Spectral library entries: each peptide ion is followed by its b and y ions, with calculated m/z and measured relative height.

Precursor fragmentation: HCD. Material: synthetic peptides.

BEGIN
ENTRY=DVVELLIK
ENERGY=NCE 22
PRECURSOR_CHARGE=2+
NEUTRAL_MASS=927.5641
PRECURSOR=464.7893
m/e & Abundance & assignment \\
147.113 & 5 & y1 \\
215.103 & 47 & b2 \\
260.197 & 8 & y2 \\
314.171 & 5 & b3 \\
357.742 & 17 & y6^2 \\
373.281 & 5 & y3 \\
407.276 & 2 & y7^2 \\
443.214 & 3 & b4 \\
486.365 & 8 & y4 \\
556.298 & 3 & b5 \\
615.408 & 29 & y5 \\
669.382 & 4 & b6 \\
714.476 & 100 & y6 \\
END

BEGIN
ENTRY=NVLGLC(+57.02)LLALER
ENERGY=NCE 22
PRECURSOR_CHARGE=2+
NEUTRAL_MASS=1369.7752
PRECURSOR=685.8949
m/e & Abundance & assignment \\
175.119 & 6 & y1 \\
214.119 & 79 & b2 \\
304.162 & 17 & y2 \\
327.203 & 44 & b3 \\
384.224 & 24 & b4 \\
417.246 & 17 & y3 \\
437.744 & 1 & y7^2 \\
488.283 & 36 & y4 \\
494.286 & 2 & y8^2 \\
497.308 & 19 & b5 \\
522.797 & 1 & y9^2 \\
579.339 & 90 & y10^2 \\
601.367 & 22 & y5 \\
628.873 & 4 & y11^2 \\
657.339 & 7 & b6 \\
714.451 & 16 & y6 \\
770.423 & 7 & b7 \\
874.482 & 55 & y7 \\
883.507 & 10 & b8 \\
954.544 & 7 & b9 \\
987.566 & 18 & y8 \\
1044.587 & 100 & y9 \\
1067.628 & 5 & b10 \\
1157.671 & 71 & y10 \\
END

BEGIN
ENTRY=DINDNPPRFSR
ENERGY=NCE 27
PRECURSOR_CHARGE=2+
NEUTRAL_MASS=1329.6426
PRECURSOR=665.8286
m/e & Abundance & assignment \\
175.119 & 4 & y1 \\
229.118 & 3 & b2 \\
262.151 & 1 & y2 \\
343.161 & 2 & b3 \\
380.217 & 10 & y6^2 \\
409.219 & 2 & y3 \\
437.238 & 100 & y7^2 \\
458.188 & 2 & b4 \\
494.752 & 2 & y8^2 \\
551.773 & 3 & y9^2 \\
572.231 & 2 & b5 \\
608.315 & 39 & y10^2 \\
662.373 & 1 & y5 \\
669.284 & 1 & b6 \\
759.426 & 3 & y6 \\
873.469 & 1 & y7 \\
922.438 & 1 & b8 \\
1069.506 & 1 & b9 \\
1156.538 & 2 & b10 \\
END

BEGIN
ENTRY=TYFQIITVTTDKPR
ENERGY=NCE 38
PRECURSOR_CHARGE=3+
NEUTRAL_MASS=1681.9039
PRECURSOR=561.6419
m/e & Abundance & assignment \\
175.119 & 13 & y1 \\
200.637 & 1 & y3^2 \\
258.150 & 1 & y4^2 \\
265.118 & 57 & b2 \\
272.172 & 34 & y2 \\
308.674 & 4 & y5^2 \\
359.198 & 15 & y6^2 \\
400.267 & 100 & y3 \\
408.732 & 9 & y7^2 \\
412.187 & 6 & b3 \\
459.256 & 17 & y8^2 \\
515.294 & 17 & y4 \\
515.798 & 10 & y9^2 \\
540.245 & 5 & b4 \\
572.340 & 5 & y10^2 \\
616.341 & 30 & y5 \\
636.370 & 1 & y11^2 \\
653.329 & 3 & b5 \\
709.904 & 1 & y12^2 \\
717.389 & 82 & y6 \\
766.413 & 1 & b6 \\
816.457 & 41 & y7 \\
917.505 & 96 & y8 \\
1030.589 & 56 & y9 \\
1143.673 & 27 & y10 \\
1271.732 & 1 & y11 \\
END

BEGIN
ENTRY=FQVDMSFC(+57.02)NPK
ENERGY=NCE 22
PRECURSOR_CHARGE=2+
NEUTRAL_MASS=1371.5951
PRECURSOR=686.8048
m/e & Abundance & assignment \\
244.166 & 10 & y2 \\
276.134 & 74 & b2 \\
358.208 & 5 & y3 \\
375.203 & 19 & b3 \\
490.230 & 2 & b4 \\
518.239 & 2 & y4 \\
549.241 & 7 & y9^2 \\
613.271 & 7 & y10^2 \\
665.308 & 4 & y5 \\
752.340 & 12 & y6 \\
883.380 & 7 & y7 \\
998.407 & 70 & y8 \\
1097.475 & 100 & y9 \\
1129.444 & 2 & b9 \\
END

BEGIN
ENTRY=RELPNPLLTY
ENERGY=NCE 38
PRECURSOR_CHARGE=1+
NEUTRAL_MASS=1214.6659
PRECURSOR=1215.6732
m/e & Abundance & assignment \\
182.081 & 8 & y1 \\
283.129 & 26 & y2 \\
286.151 & 100 & b2 \\
396.213 & 14 & y3 \\
399.235 & 57 & b3 \\
496.288 & 31 & b4 \\
606.350 & 55 & y5 \\
610.331 & 100 & b5 \\
707.383 & 13 & b6 \\
817.445 & 10 & y7 \\
820.468 & 33 & b7 \\
933.552 & 32 & b8 \\
1034.599 & 20 & b9 \\
END

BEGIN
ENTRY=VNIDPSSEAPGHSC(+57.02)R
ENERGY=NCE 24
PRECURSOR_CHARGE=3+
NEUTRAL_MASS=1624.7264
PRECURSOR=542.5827
m/e & Abundance & assignment \\
175.119 & 1 & y1 \\
214.119 & 40 & b2 \\
327.203 & 6 & b3 \\
357.161 & 4 & y6^2 \\
392.680 & 2 & y7^2 \\
422.182 & 2 & y3 \\
442.230 & 9 & b4 \\
500.717 & 2 & y9^2 \\
544.233 & 4 & y10^2 \\
559.241 & 1 & y4 \\
592.759 & 100 & y11^2 \\
616.262 & 1 & y5 \\
650.273 & 52 & y12^2 \\
706.815 & 45 & y13^2 \\
713.315 & 14 & y6 \\
763.836 & 15 & y14^2 \\
784.352 & 6 & y7 \\
842.389 & 1 & b8 \\
913.394 & 1 & y8 \\
1000.427 & 2 & y9 \\
1087.458 & 1 & y10 \\
1184.511 & 2 & y11 \\
END

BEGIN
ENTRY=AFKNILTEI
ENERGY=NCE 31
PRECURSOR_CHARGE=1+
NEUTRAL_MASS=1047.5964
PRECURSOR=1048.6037
m/e & Abundance & assignment \\
347.208 & 21 & b3 \\
461.251 & 92 & b4 \\
574.335 & 100 & b5 \\
687.419 & 60 & b6 \\
788.466 & 21 & b7 \\
830.498 & 11 & y7 \\
917.509 & 22 & b8 \\
END

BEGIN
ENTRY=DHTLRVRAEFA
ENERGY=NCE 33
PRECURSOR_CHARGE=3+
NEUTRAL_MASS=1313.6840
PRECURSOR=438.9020
m/e & Abundance & assignment \\
237.123 & 8 & y2 \\
253.093 & 41 & b2 \\
297.156 & 1 & y5^2 \\
312.167 & 1 & b5^2 \\
354.141 & 3 & b3 \\
424.741 & 2 & y7^2 \\
439.751 & 3 & b7^2 \\
475.270 & 2 & b8^2 \\
481.283 & 14 & y8^2 \\
531.806 & 100 & y9^2 \\
539.791 & 20 & b9^2 \\
593.304 & 1 & y5 \\
600.336 & 9 & y10^2 \\
613.325 & 7 & b10^2 \\
623.326 & 1 & b5 \\
692.373 & 3 & y6 \\
END